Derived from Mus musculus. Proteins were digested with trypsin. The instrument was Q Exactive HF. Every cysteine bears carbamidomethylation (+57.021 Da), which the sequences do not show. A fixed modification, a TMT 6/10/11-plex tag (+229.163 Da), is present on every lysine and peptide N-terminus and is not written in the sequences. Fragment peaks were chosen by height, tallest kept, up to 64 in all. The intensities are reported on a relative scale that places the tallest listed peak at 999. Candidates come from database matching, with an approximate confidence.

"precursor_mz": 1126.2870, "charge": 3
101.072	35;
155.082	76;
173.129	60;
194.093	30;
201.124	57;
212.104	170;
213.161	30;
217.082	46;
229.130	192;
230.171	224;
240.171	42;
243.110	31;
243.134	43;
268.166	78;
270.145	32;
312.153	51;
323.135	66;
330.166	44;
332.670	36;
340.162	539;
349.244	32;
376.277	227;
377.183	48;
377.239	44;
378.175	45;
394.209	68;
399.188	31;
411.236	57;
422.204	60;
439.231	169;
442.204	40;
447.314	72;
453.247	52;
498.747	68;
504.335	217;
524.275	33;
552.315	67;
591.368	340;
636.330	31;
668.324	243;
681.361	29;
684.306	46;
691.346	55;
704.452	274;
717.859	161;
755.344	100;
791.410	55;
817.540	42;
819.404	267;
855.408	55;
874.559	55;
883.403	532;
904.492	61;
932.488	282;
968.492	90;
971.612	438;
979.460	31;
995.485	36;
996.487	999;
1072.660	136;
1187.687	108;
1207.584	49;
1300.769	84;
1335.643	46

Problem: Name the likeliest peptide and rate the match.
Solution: FM[Oxidation]CAQLPNQVLESISIIDTPGILSGAK (high, 99%)

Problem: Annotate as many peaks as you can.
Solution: y1 = 376.277; y2 = 447.314; y3 = 504.335; y4 = 591.368; y5 = 704.452; y6 = 817.540; y7 = 874.559; y8 = 971.612; y9 = 1072.660; y10 = 1187.687; y11 = 1300.769; b1 = 377.239; b2 = 524.275; b3 = 684.306; b4 = 755.344; b5 = 883.403; b6 = 996.487; b8 = 1207.584; b9 = 1335.643; b4-64 = 691.346; b5-64 = 819.404; b6-64 = 932.488; b6-17 = 979.460; a1 = 349.244; a5 = 855.408; a6 = 968.492; int. PG = 155.082; int. SI-28 = 173.129; int. SI = 201.124; int. PN = 212.104; int. VL = 213.161; int. ES = 217.082; int. NQ = 243.110; int. LE = 243.134; int. PGI = 268.166; int. LES = 330.166; int. PNQ = 340.162; int. PNQV = 439.231; int. QLPN = 453.247; int. PNQVL = 552.315; int. PNQVLE = 681.361; imm Q = 101.072; cleaved tag = 230.171